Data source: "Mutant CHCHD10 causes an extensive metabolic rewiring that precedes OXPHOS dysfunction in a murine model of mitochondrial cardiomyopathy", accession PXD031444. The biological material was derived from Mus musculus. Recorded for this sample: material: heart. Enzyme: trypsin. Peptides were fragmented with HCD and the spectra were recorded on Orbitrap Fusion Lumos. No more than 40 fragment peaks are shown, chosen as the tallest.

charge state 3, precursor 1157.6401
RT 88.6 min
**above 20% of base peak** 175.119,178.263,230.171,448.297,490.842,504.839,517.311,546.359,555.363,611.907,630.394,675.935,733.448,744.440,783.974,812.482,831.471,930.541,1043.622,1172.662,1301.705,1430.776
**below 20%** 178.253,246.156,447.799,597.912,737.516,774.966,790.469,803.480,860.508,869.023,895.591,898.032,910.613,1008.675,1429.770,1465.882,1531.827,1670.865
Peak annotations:
mz,ion
175.119,y(1) +R
246.156,y(2) +A
517.311,y(5) +GTI
630.394,y(6) +L
744.440,y(7) +N
831.471,y(8) +S
930.541,y(9) +V
1043.622,y(10) +L
1172.662,y(11) +E
1301.705,y(12) +E
1429.770,y(13) +Q
737.516,b(1) +[+304.2071]-K[+304.2071]
895.591,b(3) +GT
448.297,b(3) 2+
1008.675,b(4) +I
504.839,b(4) 2+
555.363,b(5) 2+ +T
611.907,b(6) 2+ +I
675.935,b(7) 2+ +Q
1465.882,b(8) +D
733.448,b(8) 2+
783.974,b(9) 2+ +T
812.482,b(10) 2+ +G
869.023,b(11) 2+ +I
1670.865,y(16)-CH4SO
546.359,b(5)-H2O 2+
774.966,b(9)-H2O 2+
803.480,b(10)-H2O 2+
860.508,b(11)-NH3 2+
1430.776,y(13) 13C
Best match: [+304.2071]-K[+304.2071]GTITIQDTGIGM[+15.9949]TQEELVSNLGTIAR (high)
Mass error: +1.1 ppm | Matched intensity: 80% | Cleavages seen: 21 of 26 | Order not shown by the fragments: G2-T3, G12-T14, G23-I25